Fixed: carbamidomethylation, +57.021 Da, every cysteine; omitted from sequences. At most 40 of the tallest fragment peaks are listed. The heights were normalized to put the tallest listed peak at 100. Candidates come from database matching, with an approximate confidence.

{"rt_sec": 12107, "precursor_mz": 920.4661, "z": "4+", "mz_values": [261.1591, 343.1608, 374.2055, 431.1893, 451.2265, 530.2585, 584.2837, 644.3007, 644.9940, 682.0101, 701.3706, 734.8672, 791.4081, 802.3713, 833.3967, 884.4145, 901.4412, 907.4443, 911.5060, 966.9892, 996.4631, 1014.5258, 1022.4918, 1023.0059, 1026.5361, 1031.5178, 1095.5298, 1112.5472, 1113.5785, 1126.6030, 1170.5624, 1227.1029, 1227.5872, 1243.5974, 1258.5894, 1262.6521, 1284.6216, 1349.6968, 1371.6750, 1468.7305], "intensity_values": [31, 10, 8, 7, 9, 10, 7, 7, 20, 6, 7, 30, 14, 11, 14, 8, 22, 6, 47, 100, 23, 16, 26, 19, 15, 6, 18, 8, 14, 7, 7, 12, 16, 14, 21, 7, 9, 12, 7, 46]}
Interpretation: VIPEGFVNSAVINDYQPGGCIVSHVDPIHIFER
Chance of being right: 0.90
Lower-ranked matches: nothing close
Monoisotopic mass: 3677.8301 Da
Mass error: +1.4 ppm
Matched intensity: 54%
Backbone bonds with an ion: 11 of 32
Source protein: RNA demethylase ALKBH5 (ALKBH5, Q6P6C2)
Location: 181-213
Observed mass: 3677.835 Da
Order taken from the database: V1-A10, N13-D14, Y15-Q16, P17-V22, H24-V25, P27-I28, H29-I30, F31-R33
Peak annotations:
y(3) +FER 451.23
y(5) +HI 701.37
y(7) +PI 911.51
y(8) +D 1026.54
y(10) +HV 1262.65
y(11) +S 1349.70
y(17)++ 966.99
y(17)+++ 644.99
y(19)++ +YQ 1112.55
y(21)++ +ND 1227.10
b(10) 1014.53
b(11) +V 1113.58
y(18)-NH3++ 1022.49
internal IF 261.16
internal IND 343.16
internal PEGF 431.19
internal PEGFV 530.26
internal PGGCIV 584.28
internal PEGFVN 644.30

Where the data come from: The specimen is from Homo sapiens. Experimental condition: strain: LoVo. Digested with trypsin. Fragmentation was carried out by HCD.